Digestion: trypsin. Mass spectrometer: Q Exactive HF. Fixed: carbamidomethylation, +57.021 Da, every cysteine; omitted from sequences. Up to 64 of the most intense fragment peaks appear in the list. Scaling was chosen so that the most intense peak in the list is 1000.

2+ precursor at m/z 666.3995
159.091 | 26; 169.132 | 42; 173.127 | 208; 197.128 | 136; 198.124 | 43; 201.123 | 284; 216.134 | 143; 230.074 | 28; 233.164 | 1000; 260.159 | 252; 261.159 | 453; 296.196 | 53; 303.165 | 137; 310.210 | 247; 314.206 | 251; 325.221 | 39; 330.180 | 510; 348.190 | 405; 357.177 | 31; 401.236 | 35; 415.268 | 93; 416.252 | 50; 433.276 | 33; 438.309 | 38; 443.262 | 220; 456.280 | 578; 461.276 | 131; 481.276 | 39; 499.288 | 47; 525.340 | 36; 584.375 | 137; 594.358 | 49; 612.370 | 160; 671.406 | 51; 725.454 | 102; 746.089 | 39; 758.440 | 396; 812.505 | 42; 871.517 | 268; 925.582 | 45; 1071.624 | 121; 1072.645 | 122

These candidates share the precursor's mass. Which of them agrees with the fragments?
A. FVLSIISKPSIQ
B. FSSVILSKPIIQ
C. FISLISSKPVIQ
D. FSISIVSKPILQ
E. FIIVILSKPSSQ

C, i.e. FISLISSKPVIQ. For the b and y ions, the match counts are 2 for A, 2 for B, 10 for C, 3 for D and 2 for E.

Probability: 99%
Peak labels: 260.159 y2; 456.280 y4; 584.375 y5; 671.406 y6; 758.440 y7; 871.517 y8; 261.159 b2; 348.190 b3; 461.276 b4; 1072.645 b10; 330.180 b3-H2O; 443.262 b4-H2O; 233.164 a2; 169.132 int. PV-CO; 173.127 int. IS-CO; 197.128 int. PV; 198.124 int. SK-H2O; 201.123 int. IS; 216.134 int. SK; 296.196 int. ISL-H2O; 303.165 int. SSK; 310.210 int. PVI; 314.206 int. ISL; 325.221 int. KPV; 401.236 int. SLIS; 416.252 int. ISSK; 438.309 int. KPVI